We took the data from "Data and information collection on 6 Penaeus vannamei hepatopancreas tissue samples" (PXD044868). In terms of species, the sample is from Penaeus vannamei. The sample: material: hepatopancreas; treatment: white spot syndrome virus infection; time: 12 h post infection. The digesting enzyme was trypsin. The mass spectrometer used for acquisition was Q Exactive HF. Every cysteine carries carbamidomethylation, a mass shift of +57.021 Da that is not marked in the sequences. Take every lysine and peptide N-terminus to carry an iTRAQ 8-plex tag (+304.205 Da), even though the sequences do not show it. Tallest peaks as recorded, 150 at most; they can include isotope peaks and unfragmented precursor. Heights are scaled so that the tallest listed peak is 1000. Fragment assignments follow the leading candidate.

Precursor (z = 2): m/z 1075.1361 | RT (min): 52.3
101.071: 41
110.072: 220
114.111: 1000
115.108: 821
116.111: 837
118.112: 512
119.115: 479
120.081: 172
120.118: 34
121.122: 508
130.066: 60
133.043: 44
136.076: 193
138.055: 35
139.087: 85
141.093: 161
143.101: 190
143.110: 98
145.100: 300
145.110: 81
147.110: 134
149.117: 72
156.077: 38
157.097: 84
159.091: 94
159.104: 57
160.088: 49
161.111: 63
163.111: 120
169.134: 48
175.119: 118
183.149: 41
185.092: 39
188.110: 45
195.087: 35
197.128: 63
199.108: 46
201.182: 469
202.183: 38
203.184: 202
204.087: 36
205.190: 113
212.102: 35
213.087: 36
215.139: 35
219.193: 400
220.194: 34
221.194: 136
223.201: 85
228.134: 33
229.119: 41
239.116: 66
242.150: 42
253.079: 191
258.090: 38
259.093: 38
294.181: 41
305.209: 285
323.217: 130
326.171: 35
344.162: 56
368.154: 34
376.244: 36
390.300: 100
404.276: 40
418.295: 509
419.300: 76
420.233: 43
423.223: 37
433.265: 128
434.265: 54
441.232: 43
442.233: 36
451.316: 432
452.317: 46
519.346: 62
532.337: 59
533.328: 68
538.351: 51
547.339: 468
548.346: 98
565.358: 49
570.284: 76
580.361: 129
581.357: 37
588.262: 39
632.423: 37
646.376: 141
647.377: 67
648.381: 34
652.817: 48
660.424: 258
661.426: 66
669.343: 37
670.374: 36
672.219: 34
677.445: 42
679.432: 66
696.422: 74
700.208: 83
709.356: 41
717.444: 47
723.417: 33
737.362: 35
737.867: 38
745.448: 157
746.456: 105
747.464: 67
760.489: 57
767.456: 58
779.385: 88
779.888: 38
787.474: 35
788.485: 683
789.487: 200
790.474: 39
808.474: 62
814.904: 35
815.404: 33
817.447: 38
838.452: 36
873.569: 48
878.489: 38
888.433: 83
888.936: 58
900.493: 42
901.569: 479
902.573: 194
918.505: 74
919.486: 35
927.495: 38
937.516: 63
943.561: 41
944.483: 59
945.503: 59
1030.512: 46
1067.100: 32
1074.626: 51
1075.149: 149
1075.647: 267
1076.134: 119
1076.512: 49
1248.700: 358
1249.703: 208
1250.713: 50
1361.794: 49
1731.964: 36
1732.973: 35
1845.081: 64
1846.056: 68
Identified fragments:
ion	m/z
y(1)	451.316
y(2)	580.361
y(3)	679.432
y(4)	808.474
y(5)	937.516
y(8)	1248.700
y(9)	1361.794
y(12)	1731.964
b(1)	418.295
b(2)	547.339
b(3)	660.424
b(4)	788.485
b(5)	901.569
y(4)-H2O	790.474
a(1)	390.300
a(2)	519.346
a(3)	632.423
a(4)	760.489
a(5)	873.569
int(PTIE)	441.232
int(PTIEEV)	669.343
imm(Q)	101.071
reporter ion	114.111
reporter ion	115.108
reporter ion	116.111
reporter ion	118.112
reporter ion	119.115
reporter ion	120.118
reporter ion	121.122
b(1) 13C	419.300
y(1) 13C	452.317
b(2) 13C	548.346
b(3) 13C	661.426
b(4) 13C	789.487
b(5) 13C	902.573
y(8) 13C	1249.703
y(8) 13C2	1250.713
y(12) 13C	1732.973
Proposed sequence: IEIQIPTIEEVEK
Assignment confidence: 99%
Mods: only the fixed ones | Monoisotopic mass: 2148.2503 Da | Precursor mass error: +3.4 ppm | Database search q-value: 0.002 | Protein match: Putative 25S rRNA (Cytosine-C(5))-methyltransferase nop2 (C7M84_016970, A0A423SLQ8) | Taxon: Penaeus vannamei | Observed mass: 2148.258 Da | Stretches of unproven order: P6-I8